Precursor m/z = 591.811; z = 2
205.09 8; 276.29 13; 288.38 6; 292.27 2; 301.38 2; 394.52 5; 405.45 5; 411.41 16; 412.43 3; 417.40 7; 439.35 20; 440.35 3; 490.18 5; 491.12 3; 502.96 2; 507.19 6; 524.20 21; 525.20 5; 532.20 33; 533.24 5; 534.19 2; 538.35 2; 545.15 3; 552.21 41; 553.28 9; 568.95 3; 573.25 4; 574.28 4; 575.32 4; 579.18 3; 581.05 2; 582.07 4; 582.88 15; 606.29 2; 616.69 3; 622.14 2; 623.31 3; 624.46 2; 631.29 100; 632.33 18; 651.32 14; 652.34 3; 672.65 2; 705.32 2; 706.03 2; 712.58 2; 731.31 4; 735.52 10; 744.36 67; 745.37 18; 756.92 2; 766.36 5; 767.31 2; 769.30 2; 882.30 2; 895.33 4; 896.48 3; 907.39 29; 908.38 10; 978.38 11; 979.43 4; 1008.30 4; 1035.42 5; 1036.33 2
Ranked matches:
1. FGAYIVDELR 0.99
Explained intensity: 76% | Cleavages seen: 8 of 9 | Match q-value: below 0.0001
What each peak is: 631.29 -> y5; 744.36 -> y6; 552.21 -> b5; 532.20 -> y4; 907.39 -> y7; 524.20 -> a5; 439.35 -> b4; 745.37 -> y6 iso1; 632.33 -> y5 iso1; 582.88 -> parent-H2O++; 651.32 -> b6; 276.29 -> b3; 978.38 -> y8; 908.38 -> y7 iso1; 553.28 -> b5 iso1; 205.09 -> b2; 1035.42 -> y9; 533.24 -> y4 iso1; 766.36 -> b7; 979.43 -> y8 iso1; 895.33 -> b8; 652.34 -> b6 iso1; 623.31 -> a6; 440.35 -> b4 iso1; 1036.33 -> y9 iso1; 767.31 -> b7 iso1

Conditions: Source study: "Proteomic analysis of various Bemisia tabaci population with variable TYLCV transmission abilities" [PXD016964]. Derived from Bemisia tabaci. The sample was digested using trypsin. Note that the instrument was LTQ Orbitrap Velos. Expect fragment mass errors of up to 0.5 m/z.